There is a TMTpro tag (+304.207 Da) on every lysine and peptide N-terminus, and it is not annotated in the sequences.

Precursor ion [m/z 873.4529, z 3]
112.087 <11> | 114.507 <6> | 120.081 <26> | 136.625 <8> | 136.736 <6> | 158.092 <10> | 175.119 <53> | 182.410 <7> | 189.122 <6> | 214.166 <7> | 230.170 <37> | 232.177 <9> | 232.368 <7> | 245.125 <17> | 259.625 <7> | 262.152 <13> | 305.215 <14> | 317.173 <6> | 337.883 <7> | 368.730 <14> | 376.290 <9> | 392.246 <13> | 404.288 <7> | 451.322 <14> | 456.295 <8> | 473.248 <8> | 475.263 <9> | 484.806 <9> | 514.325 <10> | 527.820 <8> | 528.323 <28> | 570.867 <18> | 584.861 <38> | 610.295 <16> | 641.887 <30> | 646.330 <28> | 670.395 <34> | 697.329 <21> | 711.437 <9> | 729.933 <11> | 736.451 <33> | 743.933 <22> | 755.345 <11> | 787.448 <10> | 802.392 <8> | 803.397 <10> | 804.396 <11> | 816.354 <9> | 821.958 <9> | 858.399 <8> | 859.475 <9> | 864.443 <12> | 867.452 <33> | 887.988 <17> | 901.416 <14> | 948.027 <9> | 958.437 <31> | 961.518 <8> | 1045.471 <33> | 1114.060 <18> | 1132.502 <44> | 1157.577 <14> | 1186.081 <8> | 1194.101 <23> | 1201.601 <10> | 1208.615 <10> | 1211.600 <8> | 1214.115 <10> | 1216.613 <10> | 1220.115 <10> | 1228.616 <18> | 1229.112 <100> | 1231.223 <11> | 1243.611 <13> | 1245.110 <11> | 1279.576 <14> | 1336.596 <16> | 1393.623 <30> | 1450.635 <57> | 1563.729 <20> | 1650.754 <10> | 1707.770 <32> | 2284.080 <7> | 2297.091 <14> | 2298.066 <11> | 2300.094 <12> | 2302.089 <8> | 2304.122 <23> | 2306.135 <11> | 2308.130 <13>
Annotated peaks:
- y1, 175.119
- y2, 262.152
- y6, 610.295
- y7, 697.329
- y9, 901.416
- y10, 958.437
- y11, 1045.471
- y12, 1132.502
- y13, 1279.576
- y14, 1336.596
- y15, 1393.623
- y16, 1450.635
- y17, 1563.729
- y18, 1650.754
- y19, 1707.770
- y21++, 1114.060
- b1, 392.246
- b3++, 456.295
- b4++, 484.806
- b5++, 528.323
- b6++, 584.861
- b8++, 641.887
- b9++, 670.395
- b10++, 743.933
- b11++, 787.448
- b13++, 859.475
- b14++, 887.988
- b15++, 961.518
- y1-NH3, 158.092
- y2-NH3, 245.125
- b12-H2O++, 821.958
- b21-NH3++, 1214.115
- p-H2O+++, 867.452
- imm. R-NH3, 112.087
- imm. F, 120.081
- cleaved tag, 305.215
Call: SSKGSLGGGFSSGGFSGGSFSR, firm, 99%
Elemental formula: C101[13C]14H178N28[15N]4O37; Theoretical neutral mass: 2617.3382 Da; From protein: Keratin, type I cytoskeletal 10 (KRT10, P13645); Organism: Homo sapiens; Peptide ends: one end was not made by the enzyme; Order not shown by the fragments: S2-K3, G17-F20

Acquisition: Organism: Mus musculus. The sample: extract: streptavidin-enriched biotinylated proteins; fraction: fraction 2. Digestion of the proteins employed trypsin. Note that fragmentation was by HCD.